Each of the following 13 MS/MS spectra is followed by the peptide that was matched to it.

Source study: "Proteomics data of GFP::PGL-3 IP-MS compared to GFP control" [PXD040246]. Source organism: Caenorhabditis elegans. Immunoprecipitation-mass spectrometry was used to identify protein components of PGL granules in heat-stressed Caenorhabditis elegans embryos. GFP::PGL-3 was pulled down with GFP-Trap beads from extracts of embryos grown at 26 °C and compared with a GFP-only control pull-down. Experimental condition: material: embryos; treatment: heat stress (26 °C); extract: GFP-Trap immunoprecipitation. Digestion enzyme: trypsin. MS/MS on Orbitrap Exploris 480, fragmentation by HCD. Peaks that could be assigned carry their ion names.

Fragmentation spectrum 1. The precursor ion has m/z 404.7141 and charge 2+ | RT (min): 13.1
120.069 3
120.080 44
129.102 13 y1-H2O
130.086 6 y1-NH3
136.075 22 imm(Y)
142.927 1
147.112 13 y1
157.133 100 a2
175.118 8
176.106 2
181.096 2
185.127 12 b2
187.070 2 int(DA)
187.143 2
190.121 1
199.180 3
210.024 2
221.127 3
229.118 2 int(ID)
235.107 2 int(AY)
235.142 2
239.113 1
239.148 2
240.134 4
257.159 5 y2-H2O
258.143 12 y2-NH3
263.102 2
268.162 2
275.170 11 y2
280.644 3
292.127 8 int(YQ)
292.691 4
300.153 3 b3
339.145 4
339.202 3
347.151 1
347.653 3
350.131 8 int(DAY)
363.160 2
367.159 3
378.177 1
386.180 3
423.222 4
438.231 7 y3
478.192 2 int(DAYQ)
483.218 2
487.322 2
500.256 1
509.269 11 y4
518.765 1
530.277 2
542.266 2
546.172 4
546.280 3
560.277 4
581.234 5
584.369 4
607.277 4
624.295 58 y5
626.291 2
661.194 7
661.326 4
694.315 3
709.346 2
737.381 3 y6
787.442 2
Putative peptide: AIDAYQK
Probability correct: 0.99

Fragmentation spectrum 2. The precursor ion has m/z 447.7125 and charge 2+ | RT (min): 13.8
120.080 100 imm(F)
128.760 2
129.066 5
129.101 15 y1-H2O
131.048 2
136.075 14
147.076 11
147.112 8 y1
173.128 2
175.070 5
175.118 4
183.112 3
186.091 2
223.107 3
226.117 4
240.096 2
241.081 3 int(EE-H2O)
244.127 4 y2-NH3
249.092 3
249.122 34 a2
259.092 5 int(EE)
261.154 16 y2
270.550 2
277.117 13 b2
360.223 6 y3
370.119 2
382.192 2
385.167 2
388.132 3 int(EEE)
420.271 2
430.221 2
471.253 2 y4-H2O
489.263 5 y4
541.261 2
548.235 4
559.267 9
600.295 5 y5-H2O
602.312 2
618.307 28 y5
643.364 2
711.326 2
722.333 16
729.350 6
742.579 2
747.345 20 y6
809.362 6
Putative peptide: FEEEVNK
Probability correct: 0.99

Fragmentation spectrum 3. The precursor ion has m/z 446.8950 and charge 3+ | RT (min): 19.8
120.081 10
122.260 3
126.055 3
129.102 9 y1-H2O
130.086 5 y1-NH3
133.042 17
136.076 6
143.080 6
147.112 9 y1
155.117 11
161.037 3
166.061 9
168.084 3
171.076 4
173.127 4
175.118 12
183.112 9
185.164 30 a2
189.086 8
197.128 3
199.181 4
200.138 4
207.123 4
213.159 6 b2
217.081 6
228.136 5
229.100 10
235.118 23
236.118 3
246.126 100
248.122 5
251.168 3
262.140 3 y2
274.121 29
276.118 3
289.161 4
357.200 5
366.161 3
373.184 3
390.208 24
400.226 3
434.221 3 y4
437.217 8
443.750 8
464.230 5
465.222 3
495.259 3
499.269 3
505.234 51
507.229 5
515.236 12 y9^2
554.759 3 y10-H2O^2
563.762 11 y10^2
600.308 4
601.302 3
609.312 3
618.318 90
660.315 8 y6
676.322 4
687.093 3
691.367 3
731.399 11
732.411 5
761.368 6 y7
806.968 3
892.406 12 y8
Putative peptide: IVPHMTPEATDK
Probability correct: 0.99

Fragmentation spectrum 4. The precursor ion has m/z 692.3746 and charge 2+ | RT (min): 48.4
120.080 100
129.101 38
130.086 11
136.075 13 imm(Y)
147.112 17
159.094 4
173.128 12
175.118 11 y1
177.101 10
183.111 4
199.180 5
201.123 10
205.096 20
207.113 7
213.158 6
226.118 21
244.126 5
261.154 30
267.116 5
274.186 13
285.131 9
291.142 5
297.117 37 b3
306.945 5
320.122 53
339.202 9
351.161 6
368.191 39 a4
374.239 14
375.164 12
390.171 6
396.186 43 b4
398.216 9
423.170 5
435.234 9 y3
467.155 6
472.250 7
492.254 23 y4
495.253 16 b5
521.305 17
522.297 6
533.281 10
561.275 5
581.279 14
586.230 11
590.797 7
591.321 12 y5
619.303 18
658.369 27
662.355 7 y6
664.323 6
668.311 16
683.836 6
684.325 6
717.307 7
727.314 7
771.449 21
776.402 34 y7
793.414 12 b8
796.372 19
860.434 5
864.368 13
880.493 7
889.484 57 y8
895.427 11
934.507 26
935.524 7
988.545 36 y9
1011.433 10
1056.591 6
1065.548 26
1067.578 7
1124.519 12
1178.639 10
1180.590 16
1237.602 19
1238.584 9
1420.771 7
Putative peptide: (-17.03)-QANVVINAVGPYR
Probability correct: 0.99

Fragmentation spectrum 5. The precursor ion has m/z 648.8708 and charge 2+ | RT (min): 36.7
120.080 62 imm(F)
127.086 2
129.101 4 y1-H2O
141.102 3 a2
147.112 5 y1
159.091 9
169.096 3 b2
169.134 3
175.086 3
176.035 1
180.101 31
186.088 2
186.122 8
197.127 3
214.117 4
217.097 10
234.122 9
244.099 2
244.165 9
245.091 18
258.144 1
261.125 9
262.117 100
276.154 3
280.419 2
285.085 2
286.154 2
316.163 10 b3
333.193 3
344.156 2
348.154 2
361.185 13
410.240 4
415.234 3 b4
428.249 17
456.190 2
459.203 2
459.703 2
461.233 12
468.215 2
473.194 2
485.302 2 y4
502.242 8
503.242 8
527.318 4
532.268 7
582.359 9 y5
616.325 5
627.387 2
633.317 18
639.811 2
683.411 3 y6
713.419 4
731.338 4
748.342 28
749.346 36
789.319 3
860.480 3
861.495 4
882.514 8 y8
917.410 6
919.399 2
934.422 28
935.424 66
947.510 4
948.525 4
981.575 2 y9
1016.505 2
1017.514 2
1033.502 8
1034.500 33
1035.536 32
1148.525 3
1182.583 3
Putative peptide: APFVAQTPPQLK
Probability correct: 0.90

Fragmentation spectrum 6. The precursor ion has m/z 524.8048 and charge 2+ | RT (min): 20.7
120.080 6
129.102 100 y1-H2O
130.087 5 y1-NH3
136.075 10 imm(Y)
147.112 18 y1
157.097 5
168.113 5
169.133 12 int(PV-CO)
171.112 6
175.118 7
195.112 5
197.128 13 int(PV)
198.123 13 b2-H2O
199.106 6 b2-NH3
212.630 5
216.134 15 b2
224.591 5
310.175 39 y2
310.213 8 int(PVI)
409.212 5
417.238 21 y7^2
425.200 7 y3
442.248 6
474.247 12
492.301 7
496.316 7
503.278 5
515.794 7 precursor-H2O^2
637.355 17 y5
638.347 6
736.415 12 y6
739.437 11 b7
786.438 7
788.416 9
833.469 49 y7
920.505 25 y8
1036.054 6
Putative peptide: KSPVIVDYK
Probability correct: 0.99

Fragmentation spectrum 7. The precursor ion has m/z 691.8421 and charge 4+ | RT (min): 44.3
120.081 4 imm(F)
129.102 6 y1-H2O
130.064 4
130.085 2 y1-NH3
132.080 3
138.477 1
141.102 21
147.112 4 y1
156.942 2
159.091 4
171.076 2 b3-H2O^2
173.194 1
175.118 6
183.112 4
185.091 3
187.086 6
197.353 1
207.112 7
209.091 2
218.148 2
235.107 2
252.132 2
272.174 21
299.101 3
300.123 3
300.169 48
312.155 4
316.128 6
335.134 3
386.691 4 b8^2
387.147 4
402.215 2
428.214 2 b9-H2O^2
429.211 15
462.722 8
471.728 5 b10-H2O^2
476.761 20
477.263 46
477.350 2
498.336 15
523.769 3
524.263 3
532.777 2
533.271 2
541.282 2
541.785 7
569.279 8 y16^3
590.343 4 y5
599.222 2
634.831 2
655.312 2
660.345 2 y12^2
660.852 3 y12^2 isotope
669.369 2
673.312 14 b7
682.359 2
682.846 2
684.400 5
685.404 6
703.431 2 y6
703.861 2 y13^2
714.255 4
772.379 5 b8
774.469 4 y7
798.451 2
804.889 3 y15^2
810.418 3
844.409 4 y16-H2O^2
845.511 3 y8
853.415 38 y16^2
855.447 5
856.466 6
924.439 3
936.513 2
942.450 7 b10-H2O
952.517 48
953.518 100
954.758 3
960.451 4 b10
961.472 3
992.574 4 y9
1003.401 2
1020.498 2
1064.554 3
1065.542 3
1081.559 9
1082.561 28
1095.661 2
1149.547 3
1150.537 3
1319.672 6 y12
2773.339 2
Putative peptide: DDKGTGVVTSVPSDSPDDFAALSDLKK
Probability correct: 0.99

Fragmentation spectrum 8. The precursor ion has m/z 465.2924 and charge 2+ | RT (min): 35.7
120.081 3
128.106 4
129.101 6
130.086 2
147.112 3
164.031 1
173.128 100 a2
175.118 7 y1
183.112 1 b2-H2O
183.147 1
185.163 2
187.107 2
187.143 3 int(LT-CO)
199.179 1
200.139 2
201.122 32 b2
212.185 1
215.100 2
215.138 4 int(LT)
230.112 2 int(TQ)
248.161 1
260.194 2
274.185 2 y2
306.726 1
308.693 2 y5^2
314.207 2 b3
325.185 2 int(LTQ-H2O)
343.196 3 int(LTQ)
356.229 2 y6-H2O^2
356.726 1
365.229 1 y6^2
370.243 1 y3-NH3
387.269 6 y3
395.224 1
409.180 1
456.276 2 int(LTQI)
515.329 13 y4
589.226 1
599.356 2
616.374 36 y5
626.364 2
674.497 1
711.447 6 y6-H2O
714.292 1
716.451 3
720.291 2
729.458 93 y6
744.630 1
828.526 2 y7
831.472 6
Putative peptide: TVLTQIVR
Probability correct: 0.99

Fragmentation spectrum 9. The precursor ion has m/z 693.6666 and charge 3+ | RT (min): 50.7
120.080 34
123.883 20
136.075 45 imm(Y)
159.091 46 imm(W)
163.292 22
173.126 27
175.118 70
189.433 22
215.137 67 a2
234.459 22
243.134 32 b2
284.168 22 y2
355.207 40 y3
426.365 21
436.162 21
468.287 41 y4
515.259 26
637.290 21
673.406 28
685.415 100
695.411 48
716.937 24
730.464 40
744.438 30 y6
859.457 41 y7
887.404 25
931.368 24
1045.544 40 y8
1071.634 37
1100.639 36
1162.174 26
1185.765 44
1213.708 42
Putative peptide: LENSIM(+15.99)SDGAWDYLLAHK
Probability correct: 0.90

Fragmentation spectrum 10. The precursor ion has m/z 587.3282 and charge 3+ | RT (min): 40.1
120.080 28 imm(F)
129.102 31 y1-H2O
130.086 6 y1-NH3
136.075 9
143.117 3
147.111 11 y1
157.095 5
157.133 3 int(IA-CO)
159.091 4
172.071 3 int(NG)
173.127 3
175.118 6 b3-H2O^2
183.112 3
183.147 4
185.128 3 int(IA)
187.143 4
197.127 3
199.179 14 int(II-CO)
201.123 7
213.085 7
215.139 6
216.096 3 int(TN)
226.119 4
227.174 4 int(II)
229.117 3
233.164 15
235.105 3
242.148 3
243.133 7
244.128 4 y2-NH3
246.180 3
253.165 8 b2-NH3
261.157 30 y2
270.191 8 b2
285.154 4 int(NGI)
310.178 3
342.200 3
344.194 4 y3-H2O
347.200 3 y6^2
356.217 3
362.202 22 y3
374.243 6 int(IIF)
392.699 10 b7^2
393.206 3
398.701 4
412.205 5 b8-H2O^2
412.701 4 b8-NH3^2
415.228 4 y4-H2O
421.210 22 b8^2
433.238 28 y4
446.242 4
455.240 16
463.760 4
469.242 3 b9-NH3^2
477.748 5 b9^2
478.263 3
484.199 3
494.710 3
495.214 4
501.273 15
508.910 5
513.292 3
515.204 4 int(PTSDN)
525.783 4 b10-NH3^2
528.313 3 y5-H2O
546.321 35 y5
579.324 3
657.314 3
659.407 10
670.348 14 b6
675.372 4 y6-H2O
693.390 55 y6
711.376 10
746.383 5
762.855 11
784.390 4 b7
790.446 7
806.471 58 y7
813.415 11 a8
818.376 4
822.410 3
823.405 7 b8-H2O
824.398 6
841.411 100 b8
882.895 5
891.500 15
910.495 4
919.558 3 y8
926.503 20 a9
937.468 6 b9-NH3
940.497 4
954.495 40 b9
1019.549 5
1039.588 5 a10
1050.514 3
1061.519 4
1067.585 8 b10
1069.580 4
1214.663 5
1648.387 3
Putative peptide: IRPTSDNGIIFIATNK
Probability correct: 0.99

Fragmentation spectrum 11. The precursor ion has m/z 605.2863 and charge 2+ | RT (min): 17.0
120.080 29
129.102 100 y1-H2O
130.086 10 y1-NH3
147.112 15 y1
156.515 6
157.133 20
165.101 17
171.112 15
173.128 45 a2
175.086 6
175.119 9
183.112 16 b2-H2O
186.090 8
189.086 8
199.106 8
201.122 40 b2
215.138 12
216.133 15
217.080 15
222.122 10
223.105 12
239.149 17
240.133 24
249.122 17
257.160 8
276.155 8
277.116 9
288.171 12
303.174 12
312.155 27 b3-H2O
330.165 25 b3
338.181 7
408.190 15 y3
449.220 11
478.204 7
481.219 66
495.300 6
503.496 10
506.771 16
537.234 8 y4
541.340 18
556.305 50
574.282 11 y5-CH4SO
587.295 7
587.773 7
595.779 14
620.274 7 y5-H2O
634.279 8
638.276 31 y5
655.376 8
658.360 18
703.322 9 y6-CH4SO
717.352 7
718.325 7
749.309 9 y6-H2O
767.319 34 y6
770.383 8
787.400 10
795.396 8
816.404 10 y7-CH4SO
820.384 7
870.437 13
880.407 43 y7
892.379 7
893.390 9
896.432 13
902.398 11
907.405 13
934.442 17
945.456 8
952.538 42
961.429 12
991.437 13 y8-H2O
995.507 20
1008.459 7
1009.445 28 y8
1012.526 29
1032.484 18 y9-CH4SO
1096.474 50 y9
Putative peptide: ISELETEM(+15.99)NK
Probability correct: 0.99

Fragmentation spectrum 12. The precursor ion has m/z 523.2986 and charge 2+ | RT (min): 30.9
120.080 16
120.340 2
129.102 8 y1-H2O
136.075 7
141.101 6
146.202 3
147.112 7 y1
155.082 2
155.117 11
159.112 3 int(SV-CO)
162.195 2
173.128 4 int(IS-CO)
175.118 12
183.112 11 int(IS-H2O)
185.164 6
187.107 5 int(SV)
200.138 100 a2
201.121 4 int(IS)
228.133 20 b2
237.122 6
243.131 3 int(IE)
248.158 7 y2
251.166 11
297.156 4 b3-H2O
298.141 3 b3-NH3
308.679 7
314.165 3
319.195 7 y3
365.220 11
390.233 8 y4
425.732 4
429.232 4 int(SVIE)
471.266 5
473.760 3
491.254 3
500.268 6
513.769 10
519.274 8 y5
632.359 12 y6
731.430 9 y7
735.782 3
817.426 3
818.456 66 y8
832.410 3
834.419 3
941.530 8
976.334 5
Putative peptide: NISVIEAATK
Probability correct: 0.99

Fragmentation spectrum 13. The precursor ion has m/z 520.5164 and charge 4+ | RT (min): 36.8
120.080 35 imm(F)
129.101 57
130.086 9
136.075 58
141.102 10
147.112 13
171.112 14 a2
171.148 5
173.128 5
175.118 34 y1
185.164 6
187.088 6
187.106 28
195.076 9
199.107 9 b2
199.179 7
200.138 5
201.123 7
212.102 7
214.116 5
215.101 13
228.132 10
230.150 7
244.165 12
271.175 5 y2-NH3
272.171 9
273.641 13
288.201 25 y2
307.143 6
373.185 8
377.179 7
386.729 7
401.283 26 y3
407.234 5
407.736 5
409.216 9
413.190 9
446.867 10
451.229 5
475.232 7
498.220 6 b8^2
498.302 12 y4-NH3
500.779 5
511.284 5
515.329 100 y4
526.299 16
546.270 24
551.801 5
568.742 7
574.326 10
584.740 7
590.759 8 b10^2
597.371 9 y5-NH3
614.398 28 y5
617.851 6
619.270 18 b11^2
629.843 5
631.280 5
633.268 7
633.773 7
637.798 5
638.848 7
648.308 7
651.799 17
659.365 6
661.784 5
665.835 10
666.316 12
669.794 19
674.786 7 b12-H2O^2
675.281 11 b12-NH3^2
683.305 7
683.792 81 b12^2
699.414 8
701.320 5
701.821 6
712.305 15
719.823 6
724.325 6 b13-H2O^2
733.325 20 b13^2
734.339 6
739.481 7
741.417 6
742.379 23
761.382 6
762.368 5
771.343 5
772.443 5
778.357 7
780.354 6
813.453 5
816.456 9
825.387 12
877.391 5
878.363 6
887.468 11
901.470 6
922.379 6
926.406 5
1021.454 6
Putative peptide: TPM(+15.99)VFEHHANGEVVNLIR
Probability correct: 0.99